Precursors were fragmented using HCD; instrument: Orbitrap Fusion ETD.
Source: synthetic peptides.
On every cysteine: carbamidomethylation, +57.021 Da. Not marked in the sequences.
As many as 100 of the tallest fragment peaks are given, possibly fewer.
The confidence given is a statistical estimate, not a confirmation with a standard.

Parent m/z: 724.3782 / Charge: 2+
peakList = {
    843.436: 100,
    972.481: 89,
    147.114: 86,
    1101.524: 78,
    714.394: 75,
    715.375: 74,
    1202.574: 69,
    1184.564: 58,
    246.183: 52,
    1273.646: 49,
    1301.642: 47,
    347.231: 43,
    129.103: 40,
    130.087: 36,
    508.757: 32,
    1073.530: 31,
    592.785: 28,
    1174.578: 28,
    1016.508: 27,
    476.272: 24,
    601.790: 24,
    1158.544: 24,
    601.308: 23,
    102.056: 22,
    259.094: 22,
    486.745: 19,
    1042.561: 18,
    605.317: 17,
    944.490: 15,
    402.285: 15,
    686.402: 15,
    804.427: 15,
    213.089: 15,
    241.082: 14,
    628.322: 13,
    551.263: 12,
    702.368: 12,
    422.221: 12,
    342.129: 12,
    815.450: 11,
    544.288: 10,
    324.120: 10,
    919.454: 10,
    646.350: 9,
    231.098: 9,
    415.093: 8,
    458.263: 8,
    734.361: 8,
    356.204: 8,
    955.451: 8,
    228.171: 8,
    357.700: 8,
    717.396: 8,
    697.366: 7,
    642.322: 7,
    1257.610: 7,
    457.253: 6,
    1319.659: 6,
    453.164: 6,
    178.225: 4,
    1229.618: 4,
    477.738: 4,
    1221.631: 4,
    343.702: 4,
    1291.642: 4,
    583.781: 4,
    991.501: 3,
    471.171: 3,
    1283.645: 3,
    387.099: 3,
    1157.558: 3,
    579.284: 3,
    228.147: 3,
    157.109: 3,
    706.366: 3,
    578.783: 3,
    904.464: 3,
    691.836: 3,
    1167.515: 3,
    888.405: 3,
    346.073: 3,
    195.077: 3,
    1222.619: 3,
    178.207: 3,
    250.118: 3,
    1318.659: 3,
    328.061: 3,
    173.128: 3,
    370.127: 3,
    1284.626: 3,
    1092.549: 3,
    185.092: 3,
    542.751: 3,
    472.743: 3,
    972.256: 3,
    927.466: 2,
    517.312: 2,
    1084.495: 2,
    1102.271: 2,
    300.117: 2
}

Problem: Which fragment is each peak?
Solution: y1 +K at 147.114, y2 +V at 246.183, y3 +T at 347.231, y4 +E at 476.272, y5 +E at 605.317, y6 +E at 734.361, y8 +GI at 904.464, y9 +S at 991.501, y10 +T at 1092.549, y12 +AQ at 1291.642, b2 +RA at 228.147, b3 +Q at 356.204, b4 +T at 457.253, b5 +S at 544.288, b6 +G at 601.308, b7 +I at 714.394, b7(2+) at 357.700, b8 +E at 843.436, b8(2+) at 422.221, b9 +E at 972.481, b9(2+) at 486.745, b10 +E at 1101.524, b10(2+) at 551.263, b11 +T at 1202.574, b11(2+) at 601.790, b12 +V at 1301.642, y1-H2O at 129.103, y1-NH3 at 130.087, y2-H2O at 228.171, y4-H2O at 458.263, y12-H2O at 1273.646, b7-NH3 at 697.366, b9-NH3 at 955.451, b9-H2O(2+) at 477.738, b10-NH3 at 1084.495, b10-NH3(2+) at 542.751, b11-H2O at 1184.564, b11-H2O(2+) at 592.785, b12-H2O(2+) at 642.322, a7 at 686.402, a8 at 815.450, a9 at 944.490, a10 at 1073.530, a11 at 1174.578, precursor-H2O(2+) at 715.375, int ET-H2O at 213.089, int ET at 231.098, int EE-H2O at 241.082, int EE at 259.094, E immonium at 102.056

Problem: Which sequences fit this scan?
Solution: RAQTSGIEEETVK 0.99

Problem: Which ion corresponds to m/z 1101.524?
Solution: For m/z 1101.524, the assignment is b10: the first 10 residues (RAQTSGIEEE), charge 1+.

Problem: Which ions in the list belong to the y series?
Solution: y1, y2, y3, y4, y5, y6, y8, y9, y10 and y12.

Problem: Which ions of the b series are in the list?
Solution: b2, b3, b4, b5, b6, b7, b8, b9, b10, b11 and b12.

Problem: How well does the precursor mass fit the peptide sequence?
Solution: We calculate m/z 724.3730, so the error is +7.2 ppm.